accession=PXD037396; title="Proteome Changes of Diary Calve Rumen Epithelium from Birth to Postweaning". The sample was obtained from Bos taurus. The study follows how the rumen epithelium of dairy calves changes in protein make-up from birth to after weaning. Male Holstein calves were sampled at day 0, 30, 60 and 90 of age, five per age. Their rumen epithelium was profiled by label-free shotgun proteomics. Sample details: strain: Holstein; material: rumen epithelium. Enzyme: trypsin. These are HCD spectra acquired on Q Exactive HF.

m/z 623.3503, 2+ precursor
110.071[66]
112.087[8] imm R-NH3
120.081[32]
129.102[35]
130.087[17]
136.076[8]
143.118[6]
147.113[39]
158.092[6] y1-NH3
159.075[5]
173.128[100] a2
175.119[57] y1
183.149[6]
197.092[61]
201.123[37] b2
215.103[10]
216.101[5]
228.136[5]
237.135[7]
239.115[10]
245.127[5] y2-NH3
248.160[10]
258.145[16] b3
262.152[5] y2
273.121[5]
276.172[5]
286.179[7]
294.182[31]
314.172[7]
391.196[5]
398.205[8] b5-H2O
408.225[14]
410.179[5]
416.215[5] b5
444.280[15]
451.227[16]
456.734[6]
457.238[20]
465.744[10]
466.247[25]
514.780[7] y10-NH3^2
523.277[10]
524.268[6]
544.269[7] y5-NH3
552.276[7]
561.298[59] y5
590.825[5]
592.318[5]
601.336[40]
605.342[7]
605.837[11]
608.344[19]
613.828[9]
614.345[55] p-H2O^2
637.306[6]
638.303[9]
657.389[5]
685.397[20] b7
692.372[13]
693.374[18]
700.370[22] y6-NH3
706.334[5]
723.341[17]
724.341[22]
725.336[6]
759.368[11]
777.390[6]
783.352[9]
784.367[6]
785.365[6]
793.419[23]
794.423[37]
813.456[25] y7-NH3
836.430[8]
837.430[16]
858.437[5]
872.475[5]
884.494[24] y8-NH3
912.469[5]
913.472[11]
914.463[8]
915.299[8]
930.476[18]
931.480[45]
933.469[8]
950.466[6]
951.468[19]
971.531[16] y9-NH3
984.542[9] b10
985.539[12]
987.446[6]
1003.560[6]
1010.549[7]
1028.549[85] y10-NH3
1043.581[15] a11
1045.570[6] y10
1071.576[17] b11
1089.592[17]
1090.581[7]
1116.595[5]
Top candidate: SLGSALRPTTSR (99%)
Mods: none; Formula: C51H92N18O18; Calculated mass: 1244.6837 Da; Mass error: +1.9 ppm; Intensity explained: 37%; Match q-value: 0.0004; Protein's organism: Bos taurus; Neutral mass: 1244.686 Da; Termini: one end was not made by the enzyme